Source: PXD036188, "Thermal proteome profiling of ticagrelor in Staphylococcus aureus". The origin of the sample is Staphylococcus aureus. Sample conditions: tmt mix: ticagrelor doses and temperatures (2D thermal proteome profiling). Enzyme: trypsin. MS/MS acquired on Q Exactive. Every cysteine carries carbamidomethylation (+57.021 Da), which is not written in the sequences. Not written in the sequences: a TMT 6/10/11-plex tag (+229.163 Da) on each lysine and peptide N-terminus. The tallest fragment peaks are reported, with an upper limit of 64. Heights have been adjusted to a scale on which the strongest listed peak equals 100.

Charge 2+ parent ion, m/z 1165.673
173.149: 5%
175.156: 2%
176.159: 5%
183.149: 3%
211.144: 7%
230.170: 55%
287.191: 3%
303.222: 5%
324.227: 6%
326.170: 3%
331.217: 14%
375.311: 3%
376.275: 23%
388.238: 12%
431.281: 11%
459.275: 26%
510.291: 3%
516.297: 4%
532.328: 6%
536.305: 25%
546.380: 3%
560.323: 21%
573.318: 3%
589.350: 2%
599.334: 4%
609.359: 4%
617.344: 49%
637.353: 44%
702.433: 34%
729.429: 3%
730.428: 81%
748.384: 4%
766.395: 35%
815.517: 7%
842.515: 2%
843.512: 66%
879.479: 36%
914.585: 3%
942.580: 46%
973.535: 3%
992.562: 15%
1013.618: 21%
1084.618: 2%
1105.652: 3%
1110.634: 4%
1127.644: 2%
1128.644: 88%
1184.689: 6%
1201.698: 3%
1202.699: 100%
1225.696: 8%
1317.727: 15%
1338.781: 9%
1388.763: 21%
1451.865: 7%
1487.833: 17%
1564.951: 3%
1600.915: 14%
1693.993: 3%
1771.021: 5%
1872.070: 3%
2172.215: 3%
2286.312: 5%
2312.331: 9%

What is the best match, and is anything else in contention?
TGATGIIVADPLIIETCK
Estimated probability: 0.99

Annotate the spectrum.
183.149 is internal PL-CO, 211.144 is internal PL, 230.170 is intact tag, 303.222 is a1, 324.227 is internal PLI, 326.170 is internal DPL, 331.217 is b1, 376.275 is y1, 388.238 is b2, 431.281 is a3, 459.275 is b3, 532.328 is a4, 536.305 is y2, 560.323 is b4, 589.350 is a5, 599.334 is b5-H2O, 617.344 is b5, 637.353 is y3, 702.433 is a6, 730.428 is b6, 748.384 is y4-H2O, 766.395 is y4, 815.517 is a7, 843.512 is b7, 879.479 is y5, 914.585 is a8, 942.580 is b8, 992.562 is y6, 1013.618 is b9, 1105.652 is y7, 1110.634 is b10-H2O, 1128.644 is b10, 1184.689 is y8-H2O, 1202.699 is y8, 1225.696 is b11, 1317.727 is y9, 1338.781 is b12, 1388.763 is y10, 1451.865 is b13, 1487.833 is y11, 1564.951 is b14, 1600.915 is y12, 1693.993 is b15, 1771.021 is y14, 1872.070 is y15

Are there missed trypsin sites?
Missed sites: 0.

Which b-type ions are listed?
b1, b2, b3, b4, b5, b6, b7, b8, b9, b10, b11, b12, b13, b14 and b15.